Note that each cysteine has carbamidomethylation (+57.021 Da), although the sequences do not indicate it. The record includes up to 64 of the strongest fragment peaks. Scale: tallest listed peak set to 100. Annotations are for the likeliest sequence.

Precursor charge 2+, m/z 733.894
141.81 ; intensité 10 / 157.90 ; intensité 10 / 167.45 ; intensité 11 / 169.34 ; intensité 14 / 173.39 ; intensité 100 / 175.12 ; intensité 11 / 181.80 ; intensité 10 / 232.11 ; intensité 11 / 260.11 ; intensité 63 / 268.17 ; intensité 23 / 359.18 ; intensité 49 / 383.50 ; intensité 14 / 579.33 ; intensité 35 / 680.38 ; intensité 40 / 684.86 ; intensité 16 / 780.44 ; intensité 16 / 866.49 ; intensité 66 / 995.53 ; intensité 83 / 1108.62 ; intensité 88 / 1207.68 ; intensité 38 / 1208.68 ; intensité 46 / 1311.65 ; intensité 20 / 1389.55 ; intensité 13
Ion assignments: 175.12 y1 +R, 579.33 y5, 680.38 y6 +T, 866.49 y8 +SV, 995.53 y9 +E, 1108.62 y10 +L, 1207.68 y11 +V, 260.11 b2 +VC, 359.18 b3 +V, 232.11 a2, 268.17 internal-GPL, 1208.68 y11 13C
What it could be: {"VCVLESVTGPLHR": 0.99}
Chemical formula: C63H107N19O19S
Cleavages seen: 7 of 12
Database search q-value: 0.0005
Taxon: Ferrimicrobium acidiphilum
Observed mass: 1465.773 Da
Specificity: one end was not made by the enzyme
Residues the ladder does not order: V1-C2, S6-V7, G9-H12

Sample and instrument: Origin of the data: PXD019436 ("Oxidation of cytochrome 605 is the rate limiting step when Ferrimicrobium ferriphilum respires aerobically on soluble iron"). This one is from Ferrimicrobium acidiphilum DSM 19497. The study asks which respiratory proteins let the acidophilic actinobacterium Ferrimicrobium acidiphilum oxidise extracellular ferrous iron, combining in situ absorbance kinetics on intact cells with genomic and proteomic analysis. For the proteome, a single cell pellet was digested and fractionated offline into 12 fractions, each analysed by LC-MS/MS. Sample conditions: run type: fraction series; strain: DSM 19497; material: cells; fraction: basic reverse phase fraction 04. The protease here was trypsin. Fragment spectra were generated by HCD and measured on Orbitrap Fusion.